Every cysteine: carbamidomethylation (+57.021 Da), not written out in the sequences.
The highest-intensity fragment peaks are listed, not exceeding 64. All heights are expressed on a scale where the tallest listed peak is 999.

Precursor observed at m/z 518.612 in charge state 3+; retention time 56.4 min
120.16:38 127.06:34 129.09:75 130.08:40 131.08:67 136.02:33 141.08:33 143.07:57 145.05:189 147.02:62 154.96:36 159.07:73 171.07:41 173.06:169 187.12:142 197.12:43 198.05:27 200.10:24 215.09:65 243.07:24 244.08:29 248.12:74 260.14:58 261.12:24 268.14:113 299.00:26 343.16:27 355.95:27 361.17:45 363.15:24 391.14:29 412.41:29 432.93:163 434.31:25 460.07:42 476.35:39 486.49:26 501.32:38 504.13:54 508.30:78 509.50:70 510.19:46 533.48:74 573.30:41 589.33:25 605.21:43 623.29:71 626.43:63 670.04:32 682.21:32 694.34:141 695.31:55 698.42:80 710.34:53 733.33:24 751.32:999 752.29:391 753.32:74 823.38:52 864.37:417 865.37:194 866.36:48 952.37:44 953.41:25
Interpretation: GTGSGELEIHLAEIK (confidence 0.90)
Monoisotopic mass: 1552.8097 Da
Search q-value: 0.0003
Source protein: Uncharacterized protein (A0A913XQA7)
Protein positions: 2496-2510
Observed mass: 1552.814 Da
Residues the ladder does not order: G1-T2, G3-S4, G5-L7, L11-E13
Peak identities:
120.16 38 unassigned
127.06 34 unassigned
129.09 75 unassigned
130.08 40 unassigned
131.08 67 unassigned
136.02 33 unassigned
141.08 33 unassigned
143.07 57 unassigned
145.05 189 unassigned
147.02 62 y1
154.96 36 unassigned
159.07 73 b2
171.07 41 unassigned
173.06 169 unassigned
187.12 142 unassigned
197.12 43 unassigned
198.05 27 unassigned
200.10 24 unassigned
215.09 65 unassigned
243.07 24 unassigned
244.08 29 unassigned
248.12 74 unassigned
260.14 58 y2
261.12 24 unassigned
268.14 113 unassigned
299.00 26 unassigned
343.16 27 unassigned
355.95 27 unassigned
361.17 45 unassigned
363.15 24 unassigned
391.14 29 unassigned
412.41 29 unassigned
432.93 163 unassigned
434.31 25 unassigned
460.07 42 unassigned
476.35 39 unassigned
486.49 26 unassigned
501.32 38 unassigned
504.13 54 unassigned
508.30 78 unassigned
509.50 70 unassigned
510.19 46 unassigned
533.48 74 unassigned
573.30 41 y5
589.33 25 unassigned
605.21 43 unassigned
623.29 71 unassigned
626.43 63 y11(2+)
670.04 32 unassigned
682.21 32 unassigned
694.34 141 unassigned
695.31 55 unassigned
698.42 80 y13(2+)
710.34 53 y6
733.33 24 unassigned
751.32 999 unassigned
752.29 391 unassigned
753.32 74 unassigned
823.38 52 y7
864.37 417 unassigned
865.37 194 unassigned
866.36 48 unassigned
952.37 44 y8
953.41 25 y8 iso1

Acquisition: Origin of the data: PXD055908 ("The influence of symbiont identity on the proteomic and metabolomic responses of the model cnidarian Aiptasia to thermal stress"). The sample analysed here came from Exaiptasia diaphana. Proteins were subjected to digestion with trypsin. How were the spectra acquired? On Orbitrap Fusion Lumos, using HCD. MS2 resolution: low (0.5 m/z tolerance).